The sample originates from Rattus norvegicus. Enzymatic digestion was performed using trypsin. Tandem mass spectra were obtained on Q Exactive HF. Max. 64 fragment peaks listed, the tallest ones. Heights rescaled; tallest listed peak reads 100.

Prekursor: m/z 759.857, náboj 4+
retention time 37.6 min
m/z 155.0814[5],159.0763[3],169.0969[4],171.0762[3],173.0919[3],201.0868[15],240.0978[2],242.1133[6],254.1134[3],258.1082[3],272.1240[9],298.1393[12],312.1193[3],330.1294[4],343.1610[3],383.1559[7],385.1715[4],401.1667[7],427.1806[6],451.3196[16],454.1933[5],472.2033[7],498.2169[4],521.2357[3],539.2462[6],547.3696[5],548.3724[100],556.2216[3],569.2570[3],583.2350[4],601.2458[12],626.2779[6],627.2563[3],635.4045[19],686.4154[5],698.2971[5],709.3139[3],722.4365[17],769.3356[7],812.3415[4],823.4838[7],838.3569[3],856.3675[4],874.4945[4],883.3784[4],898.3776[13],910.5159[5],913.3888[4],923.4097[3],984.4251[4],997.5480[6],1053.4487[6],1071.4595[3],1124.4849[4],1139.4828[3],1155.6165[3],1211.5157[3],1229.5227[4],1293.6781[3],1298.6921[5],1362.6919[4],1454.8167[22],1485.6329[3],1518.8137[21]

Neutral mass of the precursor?
3035.399 Da, i.e. (m/z − 1.00728) × 4.

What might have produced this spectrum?
1) EAAEAEPAEPGSPSAETEGASASSTSSPK(tmtpro), 99%

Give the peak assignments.
internal-PG 155.08, internal-SA 159.08, internal-PA 169.10, a2+ 173.09, b2+ 201.09, internal-EGA-H2O 240.10, internal-PGS 242.11, b3-H2O+ 254.11, internal-EGA 258.11, b3+ 272.12, internal-AEP 298.14, internal-EAE-H2O 312.12, internal-EAE 330.13, internal-AAEA 343.16, b4-H2O+ 383.16, internal-PSAE 385.17, b4+ 401.17, internal-EAEP 427.18, y1+ 451.32, b5-H2O+ 454.19, b5+ 472.20, internal-PAEPGS 539.25, y2+ 548.37, b6-H2O+ 583.24, b6+ 601.25, y3+ 635.40, b7+ 698.30, y4+ 722.44, b8+ 769.34, y5+ 823.48, b9+ 898.38, y6+ 910.52, y7+ 997.55, b12+ 1139.48, y9+ 1155.62

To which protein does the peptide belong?
Myristoylated alanine-rich C-kinase substrate (Marcks, P30009), residues 102 to 130.

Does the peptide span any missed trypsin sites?
No missed sites.